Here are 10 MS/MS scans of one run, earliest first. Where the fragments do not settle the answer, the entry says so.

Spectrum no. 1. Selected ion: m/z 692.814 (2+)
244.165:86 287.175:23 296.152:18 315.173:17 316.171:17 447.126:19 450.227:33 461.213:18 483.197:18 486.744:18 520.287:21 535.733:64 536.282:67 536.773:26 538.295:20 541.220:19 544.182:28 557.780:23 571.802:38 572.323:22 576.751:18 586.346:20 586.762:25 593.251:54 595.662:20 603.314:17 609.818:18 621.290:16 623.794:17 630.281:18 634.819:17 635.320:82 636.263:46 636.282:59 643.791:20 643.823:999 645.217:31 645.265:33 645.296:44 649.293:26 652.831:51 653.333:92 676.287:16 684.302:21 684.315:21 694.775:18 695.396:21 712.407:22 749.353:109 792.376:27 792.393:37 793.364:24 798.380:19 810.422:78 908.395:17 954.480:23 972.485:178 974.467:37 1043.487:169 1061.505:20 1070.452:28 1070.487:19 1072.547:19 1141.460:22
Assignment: SGAVYDRPGAS(+79.97)PK - confident
Bond coverage: 6 of 12
From protein: Nuclear pore complex protein Nup160 (NUP160, Q12769)
Peptide ends: one end was not made by the enzyme
Explained peaks: y_2 +PK = 244.165, y_6 = 636.282, y_7 +R = 792.376, y_9 +YD = 1070.452, y_9^2+ = 535.733, y_12^2+ +GAV = 649.293, b_6 = 593.251, b_7 +R = 749.353, b_10 +PGA = 974.467, b_11 +S(+79.97) = 1141.460, y_6-H3PO4 = 538.295, y_9-H3PO4 = 972.485, y_9-H3PO4^2+ = 486.744, y_10-H3PO4^2+ = 536.282, y_10-NH3^2+ = 576.751, y_11-H3PO4^2+ = 571.802, b_11-H3PO4 = 1043.487, p-H3PO4^2+ = 643.823, p-NH3^2+ = 684.302

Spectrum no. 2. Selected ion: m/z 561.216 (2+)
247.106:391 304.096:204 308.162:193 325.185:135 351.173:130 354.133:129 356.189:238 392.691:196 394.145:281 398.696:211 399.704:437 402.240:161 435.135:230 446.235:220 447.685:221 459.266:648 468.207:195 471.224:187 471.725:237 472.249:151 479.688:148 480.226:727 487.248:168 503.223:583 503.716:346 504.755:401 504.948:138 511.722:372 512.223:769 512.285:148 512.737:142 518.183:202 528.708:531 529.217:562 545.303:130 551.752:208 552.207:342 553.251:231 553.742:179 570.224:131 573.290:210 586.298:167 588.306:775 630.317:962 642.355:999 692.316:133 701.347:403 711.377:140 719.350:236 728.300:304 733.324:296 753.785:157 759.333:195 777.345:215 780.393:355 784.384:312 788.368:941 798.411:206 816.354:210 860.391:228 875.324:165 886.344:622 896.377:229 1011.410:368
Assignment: SM(+15.99)S(+79.97)MEGNIR with an M+1 precursor - confident
Bond coverage: 5 of 8
From protein: Partitioning defective 3 homolog B (PARD3B, Q8TEW8)
Explained peaks: y_3 +NIR = 402.240, y_4 +G = 459.266, y_5 +E = 588.306, y_6 +M = 719.350, y_7 +S(+79.97) = 886.344, y_6-H2O = 701.347, y_6-H2O^2+ = 351.173, y_7-H3PO4 = 788.368, y_8-H3PO4^2+ = 468.207, b_3-H3PO4 = 304.096, b_4-H3PO4 = 435.135, p-H3PO4^2+ = 511.722, p-CH4SO^2+ = 528.708, p-H3PO4^2+ M+1 = 512.223

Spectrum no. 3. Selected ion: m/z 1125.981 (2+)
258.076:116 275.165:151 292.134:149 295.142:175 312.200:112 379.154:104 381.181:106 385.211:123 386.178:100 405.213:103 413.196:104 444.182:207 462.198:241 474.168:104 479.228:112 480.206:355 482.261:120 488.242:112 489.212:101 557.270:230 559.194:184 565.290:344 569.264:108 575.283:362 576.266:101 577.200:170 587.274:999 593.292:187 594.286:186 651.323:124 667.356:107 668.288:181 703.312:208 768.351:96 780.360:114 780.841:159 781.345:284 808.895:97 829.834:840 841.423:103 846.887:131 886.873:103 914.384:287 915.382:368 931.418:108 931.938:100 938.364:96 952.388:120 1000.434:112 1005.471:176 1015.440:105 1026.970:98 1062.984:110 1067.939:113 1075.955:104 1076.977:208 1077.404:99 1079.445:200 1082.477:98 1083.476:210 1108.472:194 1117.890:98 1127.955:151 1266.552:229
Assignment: YQSTIPQS(+79.97)PSPAPDDPEEGR - fairly confident
Bond coverage: 8 of 19
From protein: 3',5'-cyclic-AMP phosphodiesterase 4D (PDE4D, Q08499)
Peptide ends: one end was not made by the enzyme
Explained peaks: y_5 = 587.274, y_8 +PDD = 914.384, y_15^2+ = 829.834, b_2 +YQ = 292.134, b_3 +S = 379.154, b_4 +T = 480.206, b_5 +I = 593.292, b_9 = 1082.477, b_11 +SP = 1266.552, y_5-H2O = 569.264, y_13-H3PO4^2+ = 668.288, y_15-H3PO4^2+ = 780.841, y_18-H3PO4^2+ = 931.418, b_4-H2O = 462.198, b_5-H2O = 575.283, b_5-NH3 = 576.266, p-H3PO4^2+ = 1076.977, internal-PQS(+79.97)PS = 577.200, y_15-H3PO4^2+ M+1 = 781.345

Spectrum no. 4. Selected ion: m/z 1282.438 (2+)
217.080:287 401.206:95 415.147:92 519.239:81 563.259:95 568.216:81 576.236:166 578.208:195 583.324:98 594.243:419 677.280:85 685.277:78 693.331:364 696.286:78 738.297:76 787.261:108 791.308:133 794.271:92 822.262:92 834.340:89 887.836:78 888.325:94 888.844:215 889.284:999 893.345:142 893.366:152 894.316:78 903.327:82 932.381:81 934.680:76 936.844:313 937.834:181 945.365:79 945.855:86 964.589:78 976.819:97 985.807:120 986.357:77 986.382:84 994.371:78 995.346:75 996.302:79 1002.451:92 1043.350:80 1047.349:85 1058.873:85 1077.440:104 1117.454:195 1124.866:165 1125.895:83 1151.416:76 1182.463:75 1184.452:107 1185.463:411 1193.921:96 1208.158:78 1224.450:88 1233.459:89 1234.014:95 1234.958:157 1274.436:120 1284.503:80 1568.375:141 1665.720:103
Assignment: SEVYDPSDPTGS(+79.97)DSSAPGS(+79.97)S(+79.97)PER - tentative; SEVYDPSDPTGSDS(+79.97)SAPGS(+79.97)S(+79.97)PER - doubtful; SEVYDPSDPT(+79.97)GSDSSAPGS(+79.97)S(+79.97)PER - doubtful
These differ only in where the modification sits.
From protein: PHD and RING finger domain-containing protein 1 (PHRF1, Q9P1Y6)
Explained peaks (best match): y_4 = 568.216, y_7 +PGS(+79.97) = 889.284, y_9 +SA = 1047.349, y_18^2+ = 985.807, y_19^2+ +D = 1043.350, y_20^2+ +Y = 1124.866, b_2 +SE = 217.080, b_5 +VYD = 594.243, b_8 +PSD = 893.345, y_7-H3PO4 = 791.308, y_11-H3PO4 = 1151.416, y_17-H3PO4^2+ = 888.325, y_18-H3PO4^2+ = 936.844, y_18-H2O^2+ = 976.819, y_19-H3PO4^2+ = 994.371, b_5-H2O = 576.236, p-H3PO4^2+ = 1233.459, internal-DPSD = 415.147

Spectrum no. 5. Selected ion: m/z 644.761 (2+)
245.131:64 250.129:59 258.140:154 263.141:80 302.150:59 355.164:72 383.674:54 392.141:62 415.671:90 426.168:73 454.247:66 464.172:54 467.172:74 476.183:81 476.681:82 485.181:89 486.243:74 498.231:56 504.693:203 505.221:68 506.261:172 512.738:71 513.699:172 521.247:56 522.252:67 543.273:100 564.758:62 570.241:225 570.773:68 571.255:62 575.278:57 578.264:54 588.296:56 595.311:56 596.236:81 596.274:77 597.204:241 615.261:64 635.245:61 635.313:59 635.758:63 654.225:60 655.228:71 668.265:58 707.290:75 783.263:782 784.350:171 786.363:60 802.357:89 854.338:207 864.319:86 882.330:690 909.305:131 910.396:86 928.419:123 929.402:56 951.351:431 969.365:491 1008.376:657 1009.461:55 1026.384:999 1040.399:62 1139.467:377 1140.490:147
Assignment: SRS(+79.97)GEGEVSGLM - fairly confident; S(+79.97)RSGEGEVSGLM - doubtful
These differ only in where the modification sits.
Bond coverage: 7 of 11
From protein: Transcription intermediary factor 1-beta (TRIM28, Q13263)
Peptide ends: one end was not made by the enzyme
Explained peaks (best match): y_2 +LM = 263.141, y_5 +VSG = 506.261, y_6 +E = 635.313, b_5 = 597.204, b_6 +G = 654.225, b_7 +E = 783.263, b_7^2+ = 392.141, b_8 +V = 882.330, b_9 +S = 969.365, b_9^2+ = 485.181, b_10 +G = 1026.384, b_10^2+ = 513.699, b_11 +L = 1139.467, b_11^2+ = 570.241, y_2-H2O = 245.131, y_3-H2O = 302.150, b_8-H3PO4 = 784.350, b_8-H2O = 864.319, b_9-H2O = 951.351, b_9-H2O^2+ = 476.183, b_9-NH3^2+ = 476.681, b_10-H3PO4 = 928.419, b_10-H2O = 1008.376, b_10-H2O^2+ = 504.693, b_11-H3PO4^2+ = 521.247, a_8 = 854.338, p-H2O^2+ = 635.758

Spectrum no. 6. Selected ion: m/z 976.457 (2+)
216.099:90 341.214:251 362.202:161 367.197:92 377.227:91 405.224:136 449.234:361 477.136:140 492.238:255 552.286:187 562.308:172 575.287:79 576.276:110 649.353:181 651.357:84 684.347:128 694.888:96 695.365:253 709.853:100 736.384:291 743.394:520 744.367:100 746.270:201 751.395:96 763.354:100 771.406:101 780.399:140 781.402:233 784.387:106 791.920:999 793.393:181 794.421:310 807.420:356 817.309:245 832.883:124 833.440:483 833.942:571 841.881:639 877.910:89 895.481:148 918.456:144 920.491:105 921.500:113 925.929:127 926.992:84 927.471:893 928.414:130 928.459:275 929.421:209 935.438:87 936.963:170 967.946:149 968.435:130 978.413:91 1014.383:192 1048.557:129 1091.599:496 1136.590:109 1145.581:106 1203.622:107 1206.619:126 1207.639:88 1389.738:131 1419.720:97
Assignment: TPAPS(+79.97)PDASQLASSLSSQK - confident
Bond coverage: 13 of 18
From protein: LIM domain only protein 7 (LMO7, Q8WWI1)
Peptide ends: one end was not made by the enzyme
Explained peaks: y_3 +SQK = 362.202, y_4 +S = 449.234, y_6 +SL = 649.353, y_7 +S = 736.384, y_8 +A = 807.420, y_9 +L = 920.491, y_10 +Q = 1048.557, y_12 +AS = 1206.619, y_14^2+ +PD = 709.853, y_16^2+ +PS(+79.97) = 841.881, y_18^2+ +PA = 925.929, b_4 = 367.197, b_7 +S(+79.97)PD = 746.270, b_8 +A = 817.309, y_15-H3PO4^2+ = 744.367, y_16-H2O^2+ = 832.883, b_10-H2O = 1014.383, p-H3PO4^2+ = 927.471, p-NH3^2+ = 967.946, internal-PS(+79.97)PD = 477.136, y_9 M+1 = 921.500

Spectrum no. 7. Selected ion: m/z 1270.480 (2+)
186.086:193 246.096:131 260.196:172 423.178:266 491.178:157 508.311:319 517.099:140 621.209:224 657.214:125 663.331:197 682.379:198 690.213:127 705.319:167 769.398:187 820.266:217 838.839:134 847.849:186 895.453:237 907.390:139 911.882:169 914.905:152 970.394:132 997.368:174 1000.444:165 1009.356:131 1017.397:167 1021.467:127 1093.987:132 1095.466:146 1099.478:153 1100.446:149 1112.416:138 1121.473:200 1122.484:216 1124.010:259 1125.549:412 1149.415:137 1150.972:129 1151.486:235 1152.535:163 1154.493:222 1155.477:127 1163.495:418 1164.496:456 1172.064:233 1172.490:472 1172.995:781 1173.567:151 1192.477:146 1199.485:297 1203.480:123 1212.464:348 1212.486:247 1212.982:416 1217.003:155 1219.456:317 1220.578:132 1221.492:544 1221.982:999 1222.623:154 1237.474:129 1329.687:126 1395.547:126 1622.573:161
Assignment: HS(+79.97)SQTSEES(+79.97)AIETGS(+79.97)SSSTFIK - doubtful; HS(+79.97)SQTS(+79.97)EESAIETGS(+79.97)SSSTFIK - doubtful; HS(+79.97)SQTSEES(+79.97)AIET(+79.97)GSSSSTFIK - doubtful; HS(+79.97)S(+79.97)QTSEESAIETGS(+79.97)SSSTFIK - doubtful
These differ only in where the modification sits.
Explained peaks (best match): y_2 +IK = 260.196, y_4 +TF = 508.311, y_6 +SS = 682.379, y_7 +S = 769.398, b_5 = 621.209, y_9-H3PO4 = 895.453, y_11-H3PO4 = 1125.549, b_6-H2O = 690.213, b_7-NH3 = 820.266, b_11-H3PO4 = 1219.456, p-H3PO4^2+ = 1221.492

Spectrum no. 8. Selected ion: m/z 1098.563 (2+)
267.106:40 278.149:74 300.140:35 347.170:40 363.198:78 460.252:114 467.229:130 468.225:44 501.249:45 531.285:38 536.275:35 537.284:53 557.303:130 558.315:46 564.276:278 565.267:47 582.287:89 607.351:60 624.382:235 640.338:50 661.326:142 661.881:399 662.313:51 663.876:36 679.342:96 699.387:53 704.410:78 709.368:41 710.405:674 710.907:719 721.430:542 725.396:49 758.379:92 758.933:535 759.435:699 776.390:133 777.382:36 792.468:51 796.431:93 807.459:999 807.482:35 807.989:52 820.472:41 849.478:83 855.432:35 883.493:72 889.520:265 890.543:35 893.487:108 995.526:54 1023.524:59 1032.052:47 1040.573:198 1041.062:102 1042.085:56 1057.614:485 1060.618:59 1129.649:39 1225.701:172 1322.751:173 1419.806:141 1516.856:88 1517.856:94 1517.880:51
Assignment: S(+79.97)LNSTPPPPPAPAPAPPPALAR - tentative; SLNS(+79.97)TPPPPPAPAPAPPPALAR - doubtful; SLNST(+79.97)PPPPPAPAPAPPPALAR - doubtful
These differ only in where the modification sits.
From protein: Epidermal growth factor receptor kinase substrate 8-like protein 1 (EPS8L1, Q8TE68)
Explained peaks (best match): y_6 = 624.382, y_7 +P = 721.430, y_8 +A = 792.468, y_9 +P = 889.520, y_11 +PA = 1057.614, y_13 +PA = 1225.701, y_14 +P = 1322.751, y_14^2+ = 661.881, y_15 +P = 1419.806, y_15^2+ = 710.405, y_16 +P = 1516.856, y_16^2+ = 758.933, y_17^2+ +P = 807.459, y_6-NH3 = 607.351, y_7-NH3 = 704.410, y_18-NH3^2+ = 849.478, b_6-H3PO4 = 582.287, b_7-H3PO4 = 679.342, b_8-H3PO4 = 776.390, internal-PPPPA = 460.252, internal-PPPPPA = 557.303, y_15^2+ M+1 = 710.907, y_16^2+ M+1 = 759.435, y_16 M+1 = 1517.856

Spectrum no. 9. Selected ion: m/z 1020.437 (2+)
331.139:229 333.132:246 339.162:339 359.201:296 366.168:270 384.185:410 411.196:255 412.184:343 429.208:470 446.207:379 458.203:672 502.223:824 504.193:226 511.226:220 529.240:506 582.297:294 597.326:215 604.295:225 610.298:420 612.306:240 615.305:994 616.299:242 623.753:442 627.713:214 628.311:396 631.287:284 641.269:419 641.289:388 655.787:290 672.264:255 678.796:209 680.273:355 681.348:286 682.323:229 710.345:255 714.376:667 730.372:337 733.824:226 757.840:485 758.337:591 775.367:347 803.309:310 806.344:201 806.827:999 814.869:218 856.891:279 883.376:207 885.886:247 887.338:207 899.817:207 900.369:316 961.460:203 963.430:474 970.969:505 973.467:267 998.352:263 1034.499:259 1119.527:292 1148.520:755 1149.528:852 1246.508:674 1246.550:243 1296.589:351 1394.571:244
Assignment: VGGTNPNGGS(+79.97)FEEVLSSTAH - fairly confident
Bond coverage: 5 of 19
From protein: Tumor protein D53 (TPD52L1, Q16890)
Peptide ends: one end was not made by the enzyme
Explained peaks: y_5 = 502.223, y_6 +L = 615.305, y_7 +V = 714.376, y_10 +FEE = 1119.527, y_15^2+ = 806.344, b_5 = 429.208, b_5-H2O = 411.196, b_5-NH3 = 412.184

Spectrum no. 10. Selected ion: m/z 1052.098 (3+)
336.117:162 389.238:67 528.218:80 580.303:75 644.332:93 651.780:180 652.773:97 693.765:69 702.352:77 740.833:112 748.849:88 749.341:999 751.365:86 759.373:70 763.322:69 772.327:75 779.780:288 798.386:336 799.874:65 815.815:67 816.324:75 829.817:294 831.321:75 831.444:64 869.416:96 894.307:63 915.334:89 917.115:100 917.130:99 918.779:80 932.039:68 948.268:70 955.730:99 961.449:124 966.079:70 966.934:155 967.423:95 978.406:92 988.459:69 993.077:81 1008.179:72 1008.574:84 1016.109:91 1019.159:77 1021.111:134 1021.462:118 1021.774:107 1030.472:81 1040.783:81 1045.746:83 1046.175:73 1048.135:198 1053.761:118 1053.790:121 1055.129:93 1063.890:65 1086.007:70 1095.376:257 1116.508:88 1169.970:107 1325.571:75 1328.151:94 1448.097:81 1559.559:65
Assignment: S(+79.97)PVDESGDEVQYGDVPVEN(+0.98)GMAPFFEMK - tentative
Explained peaks: y_6 = 798.386, y_7 +A = 869.416, y_13^2+ = 749.341, y_18^2+ = 1030.472, b_10 = 1095.376, y_13-NH3^2+ = 740.833, y_18-H2O^2+ = 1021.462, internal-YGD = 336.117

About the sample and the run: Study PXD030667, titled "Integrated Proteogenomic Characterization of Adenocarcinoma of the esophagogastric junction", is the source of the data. The origin of the sample is Homo sapiens. Proteolysis was carried out with trypsin. Measured on autoflex.